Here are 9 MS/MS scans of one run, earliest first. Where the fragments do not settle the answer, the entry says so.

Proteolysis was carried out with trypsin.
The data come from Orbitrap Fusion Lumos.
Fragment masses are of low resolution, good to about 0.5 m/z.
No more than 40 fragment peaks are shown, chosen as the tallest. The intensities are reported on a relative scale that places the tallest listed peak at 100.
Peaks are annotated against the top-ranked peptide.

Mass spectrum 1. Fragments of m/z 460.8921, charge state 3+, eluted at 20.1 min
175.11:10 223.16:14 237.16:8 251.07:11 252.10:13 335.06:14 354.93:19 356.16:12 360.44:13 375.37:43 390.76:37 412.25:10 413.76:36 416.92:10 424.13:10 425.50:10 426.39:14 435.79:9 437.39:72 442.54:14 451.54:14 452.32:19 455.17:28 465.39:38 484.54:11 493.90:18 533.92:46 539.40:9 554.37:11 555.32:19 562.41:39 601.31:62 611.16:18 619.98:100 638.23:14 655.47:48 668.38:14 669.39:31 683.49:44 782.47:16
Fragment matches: {"y1 +R": 175.11, "y3 +SL": 375.37, "y5 +PE": 601.31, "y8²⁺ +GRD": 465.39, "y9²⁺ +H[Carbamidomethyl]": 562.41, "y10²⁺ +D": 619.98, "y10³⁺": 413.76, "y11²⁺ +A": 655.47, "b4": 452.32, "b7²⁺ +GRD": 390.76, "parent-H2O³⁺": 455.17}
Sequence: AADH[Carbamidomethyl]GRDPESLR
Probability: 45%
Alternatives: AAD[Carbamidomethyl]HGRDPESLR [20%]; AADHGRD[Carbamidomethyl]PESLR [10%]
The fragments leave the site open.

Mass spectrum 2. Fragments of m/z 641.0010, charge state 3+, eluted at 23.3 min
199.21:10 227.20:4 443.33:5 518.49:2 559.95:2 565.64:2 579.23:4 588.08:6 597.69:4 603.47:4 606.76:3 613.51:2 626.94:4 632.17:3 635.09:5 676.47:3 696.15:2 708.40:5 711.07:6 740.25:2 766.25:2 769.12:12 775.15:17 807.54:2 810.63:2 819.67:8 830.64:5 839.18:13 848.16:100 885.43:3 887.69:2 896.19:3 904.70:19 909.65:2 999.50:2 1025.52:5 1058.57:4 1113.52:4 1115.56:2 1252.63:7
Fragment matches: {"y4": 443.33, "y11²⁺": 676.47, "y13²⁺ +GQ": 769.12, "y14²⁺ +T": 819.67, "y15²⁺ +G": 848.16, "y16²⁺ +L": 904.70, "y16³⁺": 603.47, "b2 +LL": 227.20, "y15-H2O²⁺": 839.18, "a2": 199.21, "parent-H2O³⁺": 635.09}
Sequence: LLGTGQSQLRDDH[Carbamidomethyl]PAKQ
Probability: 15%
Alternatives: LLGTGQSQLRD[Carbamidomethyl]DHPAKQ [10%]; LLGTGQSQLRDD[Carbamidomethyl]HPAKQ [5%]
The fragments leave the site open.

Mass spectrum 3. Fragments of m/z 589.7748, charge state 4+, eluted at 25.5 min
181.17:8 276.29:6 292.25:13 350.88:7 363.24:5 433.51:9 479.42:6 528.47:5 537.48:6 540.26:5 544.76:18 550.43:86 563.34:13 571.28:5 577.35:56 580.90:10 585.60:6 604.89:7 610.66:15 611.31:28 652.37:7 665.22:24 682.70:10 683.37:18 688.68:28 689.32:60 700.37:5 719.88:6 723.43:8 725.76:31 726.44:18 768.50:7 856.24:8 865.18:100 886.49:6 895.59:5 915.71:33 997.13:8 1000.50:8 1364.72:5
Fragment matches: {"y2 +TR": 276.29, "y5 +GTE": 563.34, "y6 +H": 700.37, "y6²⁺": 350.88, "y8 +GE": 886.49, "y9²⁺ +A": 479.42, "y14³⁺": 544.76, "y15²⁺ +P": 865.18, "y15³⁺": 577.35, "y16²⁺ +T": 915.71, "y16³⁺": 610.66, "y17²⁺ +Y": 997.13, "y17³⁺": 665.22, "b2 +YQ": 292.25, "b3 +A": 363.24, "y6-NH3": 683.37, "b12-H2O²⁺": 726.44, "y15-H2O²⁺ or y15-NH3²⁺": 856.24}
Sequence: YQAYTPNFRQEAGEHGTETR selected as M+1
Probability: 99%

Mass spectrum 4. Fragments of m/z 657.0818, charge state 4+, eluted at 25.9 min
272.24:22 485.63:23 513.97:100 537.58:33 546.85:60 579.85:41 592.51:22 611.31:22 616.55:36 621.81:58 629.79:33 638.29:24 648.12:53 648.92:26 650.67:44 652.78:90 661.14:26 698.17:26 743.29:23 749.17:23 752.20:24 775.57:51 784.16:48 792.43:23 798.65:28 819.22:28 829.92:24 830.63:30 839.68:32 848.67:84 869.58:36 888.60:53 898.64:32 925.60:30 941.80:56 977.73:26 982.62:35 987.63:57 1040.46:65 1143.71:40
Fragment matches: {"y7": 775.57, "y8 +L": 888.60, "y9 +V": 987.63, "y11 +GV": 1143.71, "y13²⁺ +NH": 698.17, "y15²⁺ +GD": 784.16, "y16²⁺ +E": 848.67, "y18²⁺ +SV": 941.80, "y21³⁺ +KYA": 749.17, "y23³⁺ +NE": 829.92, "b14³⁺": 513.97, "b15²⁺ +V": 819.22, "b15³⁺": 546.85, "b16³⁺ +V": 579.85, "b17²⁺ +L": 925.60, "b18²⁺ +N": 982.62, "parent-H2O⁴⁺": 652.78}
Sequence: HNEKYASVEGDNHGVVLNLESGKK selected as M+1
Probability: 98%

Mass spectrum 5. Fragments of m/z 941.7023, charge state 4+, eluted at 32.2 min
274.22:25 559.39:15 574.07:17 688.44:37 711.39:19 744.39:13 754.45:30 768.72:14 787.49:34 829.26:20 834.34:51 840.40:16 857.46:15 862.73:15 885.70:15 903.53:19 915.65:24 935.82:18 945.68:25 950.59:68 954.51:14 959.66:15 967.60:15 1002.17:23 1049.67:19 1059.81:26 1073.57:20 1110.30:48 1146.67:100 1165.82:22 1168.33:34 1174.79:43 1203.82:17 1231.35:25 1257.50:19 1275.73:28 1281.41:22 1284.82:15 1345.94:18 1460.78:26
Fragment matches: {"y2 +VR": 274.22, "y5 +LGD": 559.39, "y6 +E": 688.44, "y7 +V": 787.49, "y8 +Y": 950.59, "y9 +V": 1049.67, "y10 +P": 1146.67, "y10²⁺": 574.07, "y11 +E": 1275.73, "y13 +GQ": 1460.78, "y17²⁺": 945.68, "y18²⁺ +I": 1002.17, "y19²⁺ +D": 1059.81, "y20²⁺ +T": 1110.30, "y21²⁺ +E": 1174.79, "y22²⁺ +I": 1231.35, "y25³⁺ +K[Carbamidomethyl]ET": 959.66, "b9": 1073.57, "b20³⁺": 768.72, "y21-H2O²⁺": 1165.82}
Sequence: GMQEVVDEK[Carbamidomethyl]ETIETDIGDKEGQEPVYVELGDVR
Probability: 10%
Alternatives: GMQEVVD[Carbamidomethyl]EKETIETDIGDKEGQEPVYVELGDVR [10%]; GM[Carbamidomethyl]QEVVDEKETIETDIGDKEGQEPVYVELGDVR [10%]; GMQE[Carbamidomethyl]VVDEKETIETDIGDKEGQEPVYVELGDVR [10%]
The fragments leave the site open.

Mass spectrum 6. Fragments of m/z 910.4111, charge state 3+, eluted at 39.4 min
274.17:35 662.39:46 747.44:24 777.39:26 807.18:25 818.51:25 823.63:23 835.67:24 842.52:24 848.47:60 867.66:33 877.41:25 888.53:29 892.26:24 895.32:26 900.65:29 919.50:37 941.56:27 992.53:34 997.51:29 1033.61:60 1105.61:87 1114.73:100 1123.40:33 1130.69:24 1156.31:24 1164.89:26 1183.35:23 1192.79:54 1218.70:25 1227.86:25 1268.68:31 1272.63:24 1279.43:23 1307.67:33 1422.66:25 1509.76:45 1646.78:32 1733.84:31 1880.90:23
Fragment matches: {"y6": 662.39, "y8 +AW": 919.50, "y9 +W": 1105.61, "y11 +SD": 1307.67, "y12 +D": 1422.66, "y13 +S": 1509.76, "y14 +H": 1646.78, "y14²⁺": 823.63, "y15 +S": 1733.84, "y15²⁺": 867.66, "y17²⁺ +LF": 997.51, "y19²⁺ +YA": 1114.73, "y21²⁺ +GV": 1192.79, "y22²⁺ +A": 1227.86, "b3 +TGD": 274.17, "y7 or b9": 848.47, "y16 or b18": 1880.90}
Sequence: TGDAGVYALFSHSDSDWAWGDELTK selected as M+1
Probability: 99%

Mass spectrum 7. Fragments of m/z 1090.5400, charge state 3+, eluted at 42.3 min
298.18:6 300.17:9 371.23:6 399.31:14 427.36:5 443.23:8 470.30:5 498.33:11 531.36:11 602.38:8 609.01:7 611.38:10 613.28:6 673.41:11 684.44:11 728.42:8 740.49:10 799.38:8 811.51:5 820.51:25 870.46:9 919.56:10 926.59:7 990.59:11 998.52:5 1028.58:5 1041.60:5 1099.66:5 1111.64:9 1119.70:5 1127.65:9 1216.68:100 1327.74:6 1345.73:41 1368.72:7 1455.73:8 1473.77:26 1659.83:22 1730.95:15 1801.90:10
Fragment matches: {"y5": 531.36, "y6 +A": 602.38, "y7 +A": 673.41, "y8 +F": 820.51, "y9 +V": 919.56, "y10 +A": 990.59, "y11 +E": 1119.70, "y12 +P": 1216.68, "y12²⁺": 609.01, "y13 +E": 1345.73, "y14 +Q": 1473.77, "y15 +W": 1659.83, "y16 +A": 1730.95, "y17 +A": 1801.90, "b3 +ADL": 300.17, "b4 +V": 399.31, "b5 +V": 498.33, "b6 +L": 611.38, "b7 +E": 740.49, "b8 +A": 811.51, "b9 +D": 926.59, "b13": 1368.72, "y13-H2O": 1327.74, "y14-H2O": 1455.73, "a4": 371.23, "a5": 470.30}
Sequence: ADLVVLEADPTEDVAAWQEPEAVFAAGERVA selected as M+1
Probability: 99%

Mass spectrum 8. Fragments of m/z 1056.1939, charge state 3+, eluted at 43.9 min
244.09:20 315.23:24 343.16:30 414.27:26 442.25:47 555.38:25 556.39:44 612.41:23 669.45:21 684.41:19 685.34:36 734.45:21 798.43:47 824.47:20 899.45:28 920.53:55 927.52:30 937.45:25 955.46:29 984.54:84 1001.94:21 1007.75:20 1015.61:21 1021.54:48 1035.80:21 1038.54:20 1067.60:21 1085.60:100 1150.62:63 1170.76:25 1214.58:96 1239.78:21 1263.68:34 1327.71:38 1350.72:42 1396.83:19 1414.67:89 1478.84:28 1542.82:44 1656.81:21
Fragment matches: {"y4": 556.39, "y5 +E": 685.34, "y6 +L": 798.43, "y7 +E": 927.52, "y8 +G": 984.54, "y9 +T": 1085.60, "y10 +E": 1214.58, "y11 +L": 1327.71, "y12 +S": 1414.67, "y13 +Q": 1542.82, "b3 +GAD": 244.09, "b4 +V": 343.16, "b5 +V": 442.25, "b6 +I": 555.38, "b7 +N": 669.45, "y9-H2O": 1067.60, "b10-NH3": 937.45, "a4": 315.23, "a5": 414.27}
Sequence: GADVVINPSTVIADSALQSLETGELEYM[Oxidation]AR selected as M+1
Probability: 99%

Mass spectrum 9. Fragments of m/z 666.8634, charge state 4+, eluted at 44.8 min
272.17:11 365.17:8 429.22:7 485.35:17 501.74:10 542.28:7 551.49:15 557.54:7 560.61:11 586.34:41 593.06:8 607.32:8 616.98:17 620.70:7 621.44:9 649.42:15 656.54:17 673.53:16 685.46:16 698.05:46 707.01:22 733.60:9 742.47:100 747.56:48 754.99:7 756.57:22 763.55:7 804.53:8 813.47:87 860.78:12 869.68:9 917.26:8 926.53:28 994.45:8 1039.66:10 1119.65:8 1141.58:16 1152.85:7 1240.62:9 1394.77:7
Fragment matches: {"y2 +PR": 272.17, "y4 +NV": 485.35, "y5 +T": 586.34, "y6 +V": 685.46, "y7 +G": 742.47, "y8 +A": 813.47, "y9 +L": 926.53, "y10 +L": 1039.66, "y11 +I": 1152.85, "b10": 994.45, "b11 +F": 1141.58, "b12 +V": 1240.62, "b12²⁺": 620.70, "b13²⁺ +A": 656.54, "b14²⁺ +T": 707.01, "b15²⁺ +V": 756.57, "b17²⁺ +IL": 869.68, "b14-H2O": 1394.77, "b14-H2O²⁺": 698.05, "b15-H2O²⁺": 747.56, "b18-H2O²⁺": 917.26, "a4": 365.17, "b17-H2O²⁺ or b17-NH3²⁺": 860.78}
Sequence: GGDYPYRGAGFVATVILLAGVTNVPR selected as M+1
Probability: 99%